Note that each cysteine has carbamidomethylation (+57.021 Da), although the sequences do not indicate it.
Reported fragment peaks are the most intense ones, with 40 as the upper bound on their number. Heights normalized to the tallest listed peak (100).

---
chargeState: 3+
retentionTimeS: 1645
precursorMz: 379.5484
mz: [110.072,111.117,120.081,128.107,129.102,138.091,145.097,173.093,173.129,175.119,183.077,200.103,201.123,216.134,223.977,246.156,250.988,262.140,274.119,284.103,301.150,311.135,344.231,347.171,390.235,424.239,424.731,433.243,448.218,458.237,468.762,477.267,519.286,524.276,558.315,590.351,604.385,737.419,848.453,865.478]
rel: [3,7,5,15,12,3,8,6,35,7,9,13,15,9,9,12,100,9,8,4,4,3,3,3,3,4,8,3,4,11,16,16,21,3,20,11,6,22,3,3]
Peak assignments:
262.140	y2+ +KD
390.235	y3+ +K
477.267	y4+ +S
590.351	y5+ +I
737.419	y6+ +F
865.478	y7+ +Q
433.243	y7++
468.762	y8++ +A
519.286	y9++ +T
201.123	b2+ +VT
848.453	y7-NH3+
424.239	y7-H2O++
424.731	y7-NH3++
173.129	a2+
301.150	int TAQ
344.231	int SKK
347.171	int AQF
448.218	int TAQF
120.081	immonium F
Possible peptides:
1) VTAQFISKKD (prob. 0.99)
Mods: none; Elemental formula: C51H85N13O16; Theoretical neutral mass: 1135.6237 Da; Precursor error: -0.3 ppm; Organism: Homo sapiens; Order not shown by the fragments: K9-D10

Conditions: Organism: Homo sapiens. The technique used to fragment the peptides was HCD.